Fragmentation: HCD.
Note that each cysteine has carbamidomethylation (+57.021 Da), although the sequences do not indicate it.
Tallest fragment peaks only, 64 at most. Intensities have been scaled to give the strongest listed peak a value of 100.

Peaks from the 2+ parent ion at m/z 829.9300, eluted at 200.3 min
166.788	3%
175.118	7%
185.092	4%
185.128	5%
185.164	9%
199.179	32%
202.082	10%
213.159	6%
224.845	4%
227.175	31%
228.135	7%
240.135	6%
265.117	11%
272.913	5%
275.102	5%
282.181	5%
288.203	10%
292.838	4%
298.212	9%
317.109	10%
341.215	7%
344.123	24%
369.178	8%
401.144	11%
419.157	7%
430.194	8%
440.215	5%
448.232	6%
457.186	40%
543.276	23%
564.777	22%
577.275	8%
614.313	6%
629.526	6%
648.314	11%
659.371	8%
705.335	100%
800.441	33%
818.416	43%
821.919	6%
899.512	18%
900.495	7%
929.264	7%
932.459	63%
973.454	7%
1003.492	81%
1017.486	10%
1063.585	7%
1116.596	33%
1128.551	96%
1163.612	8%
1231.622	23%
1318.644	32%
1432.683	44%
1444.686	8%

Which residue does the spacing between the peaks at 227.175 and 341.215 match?
Peak-to-peak difference 114.040; matches asparagine (N), residue mass 114.043.

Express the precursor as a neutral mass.
1657.845 Da, obtained as 2 × (m/z − 1.00728).

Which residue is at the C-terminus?
Arginine, R.

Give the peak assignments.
{"y6": 705.335, "y9": 1003.492, "y8": 932.459, "y13": 1432.683, "y7": 818.416, "y10": 1116.596, "a2": 199.179, "y12": 1318.644, "b2": 227.175, "b5": 543.276, "y11": 1231.622, "y5": 648.314, "y2": 288.203, "internal NS": 202.082, "internal NSD": 317.109, "y4": 577.275, "internal LNSD": 430.194, "y1": 175.118, "b3": 341.215, "internal LN": 228.135, "y3": 448.232, "internal LA": 185.128}

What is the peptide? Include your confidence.
ILNSDLANLGAECLR (prob. 99%)

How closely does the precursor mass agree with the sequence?
Theory gives m/z 829.9302; the error is then -0.2 ppm.

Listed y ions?
y1, y2, y3, y4, y5, y6, y7, y8, y9, y10, y11, y12 and y13.

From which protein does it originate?
Ribulose-phosphate 3-epimerase (RPE, Q96AT9), residues 11 to 25.

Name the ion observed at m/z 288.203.
Ion: y2. m/z: 288.203. Corresponds to the last 2 residues (LR), charge 1+.